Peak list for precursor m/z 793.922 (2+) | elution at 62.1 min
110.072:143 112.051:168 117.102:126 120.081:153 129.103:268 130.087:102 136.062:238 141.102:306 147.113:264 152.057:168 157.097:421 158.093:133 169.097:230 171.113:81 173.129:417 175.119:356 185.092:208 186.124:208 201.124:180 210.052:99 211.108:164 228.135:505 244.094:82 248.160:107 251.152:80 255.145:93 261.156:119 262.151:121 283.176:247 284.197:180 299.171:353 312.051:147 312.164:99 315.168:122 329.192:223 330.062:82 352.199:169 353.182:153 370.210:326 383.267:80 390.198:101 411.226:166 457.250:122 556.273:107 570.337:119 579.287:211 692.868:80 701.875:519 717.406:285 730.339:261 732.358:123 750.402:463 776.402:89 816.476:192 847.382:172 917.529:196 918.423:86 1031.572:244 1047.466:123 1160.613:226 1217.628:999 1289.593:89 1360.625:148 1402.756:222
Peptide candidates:
1. SPK[+57.0215]GENTVFLQGPR 90%
Mods: carbamidomethylation on K3; Chemical formula: C69H111N21O22; Bond coverage: 12 of 13; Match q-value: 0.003; Taxon: Caenorhabditis elegans
Fragment matches:
110.072 143 n/a
112.051 168 n/a
117.102 126 n/a
120.081 153 imm. F
129.103 268 n/a
130.087 102 n/a
136.062 238 n/a
141.102 306 n/a
147.113 264 n/a
152.057 168 n/a
157.097 421 a2
158.093 133 y1-NH3
169.097 230 n/a
171.113 81 n/a
173.129 417 internal-TV-CO
175.119 356 y1
185.092 208 b2
186.124 208 n/a
201.124 180 internal-TV
210.052 99 n/a
211.108 164 n/a
228.135 505 n/a
244.094 82 internal-EN
248.160 107 n/a
251.152 80 n/a
255.145 93 y2-NH3
261.156 119 n/a
262.151 121 n/a
283.176 247 internal-PK[+57.0215]
284.197 180 n/a
299.171 353 internal-LQG
312.051 147 n/a
312.164 99 y3-NH3
315.168 122 internal-NTV
329.192 223 y3
330.062 82 n/a
352.199 169 b3-H2O
353.182 153 b3-NH3
370.210 326 b3
383.267 80 n/a
390.198 101 n/a
411.226 166 n/a
457.250 122 y4
556.273 107 b5
570.337 119 y5
579.287 211 n/a
692.868 80 y12-H2O^2
701.875 519 y12^2
717.406 285 y6
730.339 261 n/a
732.358 123 n/a
750.402 463 y13^2
776.402 89 n/a
816.476 192 y7
847.382 172 n/a
917.529 196 y8
918.423 86 n/a
1031.572 244 y9
1047.466 123 n/a
1160.613 226 y10
1217.628 999 y11
1289.593 89 n/a
1360.625 148 n/a
1402.756 222 y12

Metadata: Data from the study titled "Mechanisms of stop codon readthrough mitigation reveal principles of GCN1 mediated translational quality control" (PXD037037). Organisms in this study: Caenorhabditis elegans and Homo sapiens. The peptides come from proteins digested with trypsin. Instrument = Q Exactive HF; fragmentation = HCD.